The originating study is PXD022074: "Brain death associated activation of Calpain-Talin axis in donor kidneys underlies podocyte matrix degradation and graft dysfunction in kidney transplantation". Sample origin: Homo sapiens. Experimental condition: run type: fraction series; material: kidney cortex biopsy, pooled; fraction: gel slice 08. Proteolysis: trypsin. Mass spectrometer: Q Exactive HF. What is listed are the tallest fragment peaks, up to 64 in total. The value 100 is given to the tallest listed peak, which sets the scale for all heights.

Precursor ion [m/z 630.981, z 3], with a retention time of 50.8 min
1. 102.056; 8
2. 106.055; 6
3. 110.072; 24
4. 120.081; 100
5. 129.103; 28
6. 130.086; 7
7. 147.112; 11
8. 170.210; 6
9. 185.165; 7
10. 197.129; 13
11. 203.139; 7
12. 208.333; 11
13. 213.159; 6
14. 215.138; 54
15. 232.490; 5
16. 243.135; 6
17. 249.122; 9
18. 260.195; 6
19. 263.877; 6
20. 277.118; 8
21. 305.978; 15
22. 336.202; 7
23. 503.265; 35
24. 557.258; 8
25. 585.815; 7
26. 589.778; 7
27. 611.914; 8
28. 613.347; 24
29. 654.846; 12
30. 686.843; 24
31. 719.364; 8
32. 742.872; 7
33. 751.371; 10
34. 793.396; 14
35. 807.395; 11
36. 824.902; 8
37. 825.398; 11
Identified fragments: 147.112 y1, 260.195 y2, 585.815 y9++, 686.843 y11++, 751.371 y12++, 824.902 y13++, 243.135 b2, 129.103 y1-H2O, 130.086 y1-NH3, 654.846 y11-CH4SO++, 719.364 y12-CH4SO++, 102.056 a1, 215.138 a2, 249.122 int FE-CO, 277.118 int FE, 110.072 Imm-H, 120.081 Imm-F, 825.398 y13++ M+1
Proposed sequence: ELFESDLDRIM[+15.9949]EHIK
Conf.: high, 90%
Mods: oxidation on M11; Molecular formula: C82H131N21O28S; Calculated monoisotopic mass: 1889.9193 Da; Matched intensity: 63%; Bonds covered: 6 of 14; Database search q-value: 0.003; Protein: Dimethylglycine dehydrogenase, mitochondrial (DMGDH, Q9UI17); Order taken from the database: E1-L2, S5-D6, L7-H13